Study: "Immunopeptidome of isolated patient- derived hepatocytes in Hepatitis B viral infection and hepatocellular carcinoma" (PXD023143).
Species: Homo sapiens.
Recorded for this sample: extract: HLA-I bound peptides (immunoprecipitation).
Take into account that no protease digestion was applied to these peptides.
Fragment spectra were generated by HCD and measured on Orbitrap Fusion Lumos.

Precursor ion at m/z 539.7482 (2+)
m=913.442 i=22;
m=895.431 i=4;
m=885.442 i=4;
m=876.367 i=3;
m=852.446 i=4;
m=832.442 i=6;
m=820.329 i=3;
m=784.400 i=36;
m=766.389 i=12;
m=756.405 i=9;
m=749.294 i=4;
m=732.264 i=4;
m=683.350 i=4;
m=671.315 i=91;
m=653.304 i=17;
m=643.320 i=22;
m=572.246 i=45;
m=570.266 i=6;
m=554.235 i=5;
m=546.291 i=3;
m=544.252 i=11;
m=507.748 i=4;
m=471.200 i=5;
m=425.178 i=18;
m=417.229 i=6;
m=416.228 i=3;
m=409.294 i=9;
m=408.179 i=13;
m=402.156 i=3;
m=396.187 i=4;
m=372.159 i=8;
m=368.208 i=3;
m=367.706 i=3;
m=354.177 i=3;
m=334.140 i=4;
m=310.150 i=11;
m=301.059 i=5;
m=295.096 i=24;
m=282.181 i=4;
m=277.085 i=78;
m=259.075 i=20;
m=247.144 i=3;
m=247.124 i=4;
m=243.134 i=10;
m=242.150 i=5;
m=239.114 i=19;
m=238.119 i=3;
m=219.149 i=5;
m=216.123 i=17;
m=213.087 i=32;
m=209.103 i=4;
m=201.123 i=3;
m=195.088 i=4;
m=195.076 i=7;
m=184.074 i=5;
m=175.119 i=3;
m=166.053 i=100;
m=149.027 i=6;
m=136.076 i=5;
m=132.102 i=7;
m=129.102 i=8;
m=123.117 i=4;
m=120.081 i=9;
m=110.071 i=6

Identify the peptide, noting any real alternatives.
#1 THADFVLEM(+15.99) (very high)

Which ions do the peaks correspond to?
immonium H = 110.071; immonium F = 120.081; y1 = 166.053; int HA = 209.103; int FV-CO = 219.149; b2 = 239.114; int LE = 243.134; int FV = 247.144; y2-H2O = 277.085; y2 = 295.096; b3 = 310.150; int ADF = 334.140; y3 = 408.179; b4 = 425.178; int HADF = 471.200; prec-CH4SO++ = 507.748; a5 = 544.252; b5-H2O = 554.235; b5 = 572.246; a6 = 643.320; b6-H2O = 653.304; b6 = 671.315; a7 = 756.405; b7-H2O = 766.389; b7 = 784.400; a8 = 885.442; b8-H2O = 895.431; b8 = 913.442

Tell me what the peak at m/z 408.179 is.
The peak at m/z 408.179 is the ion y3, which here means the last 3 residues (LEM), charge 1+.

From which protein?
Neurolysin, mitochondrial (NLN, Q9BYT8), residues 298 to 306.

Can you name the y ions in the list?
y1, y2 and y3.

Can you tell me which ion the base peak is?
For m/z 166.053, the assignment is y1: the last residue (M), charge 1+.